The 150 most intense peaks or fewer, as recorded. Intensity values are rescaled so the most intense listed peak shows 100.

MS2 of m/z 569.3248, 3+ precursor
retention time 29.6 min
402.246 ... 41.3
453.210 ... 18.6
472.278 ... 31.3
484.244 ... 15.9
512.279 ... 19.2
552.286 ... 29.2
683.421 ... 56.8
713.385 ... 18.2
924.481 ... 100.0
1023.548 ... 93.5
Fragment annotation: 683.421 = y6, 472.278 = b4, 713.385 = b7, 924.481 = b9, 1023.548 = b10, 512.279 = b10++, 453.210 = int(PSGPN)
Putative peptide: TKLEPSGPNVLPLNAR (high)
Share of listed intensity explained: 80% | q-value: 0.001 | Precursor neutral mass: 1704.953 Da | Termini: one end was not made by the enzyme | Residues whose order the peaks leave open: T1-E4, P5-G7, P8-N9, L11-R16

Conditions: Sample source (organism): Arabidopsis thaliana. The sample: strain: Col-0; time: 2.5 weeks growth; medium: soil, 16 hour photoperiod. Proteins were subjected to digestion with trypsin. The measurements were made on Q Exactive.